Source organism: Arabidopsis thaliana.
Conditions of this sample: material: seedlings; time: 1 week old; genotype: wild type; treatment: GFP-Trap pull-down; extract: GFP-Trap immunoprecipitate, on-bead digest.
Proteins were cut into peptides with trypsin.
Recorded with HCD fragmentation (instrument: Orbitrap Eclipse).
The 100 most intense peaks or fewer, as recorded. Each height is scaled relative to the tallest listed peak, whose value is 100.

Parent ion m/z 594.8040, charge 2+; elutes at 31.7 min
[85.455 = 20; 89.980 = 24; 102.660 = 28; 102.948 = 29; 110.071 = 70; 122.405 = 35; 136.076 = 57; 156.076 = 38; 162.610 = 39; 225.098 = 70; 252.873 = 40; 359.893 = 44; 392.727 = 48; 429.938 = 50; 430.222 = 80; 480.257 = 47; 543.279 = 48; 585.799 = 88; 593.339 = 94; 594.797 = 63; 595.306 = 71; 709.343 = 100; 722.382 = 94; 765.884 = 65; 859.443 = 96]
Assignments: [(480.257, "y4"), (722.382, "y6"), (859.443, "y7"), (430.222, "y7^2"), (709.343, "b6"), (585.799, "parent-18^2"), (110.071, "H immonium")]
Peptide call: ETVHELFGTR
Posterior probability: 90%
PTMs: none; Chemical formula: C52H81N15O17; Theoretical neutral mass: 1187.5935 Da; Matched intensity: 40%; Bonds covered: 3 of 9; Observed mass: 1187.593 Da; Order taken from the database: E1-V3, E5-L6, F7-R10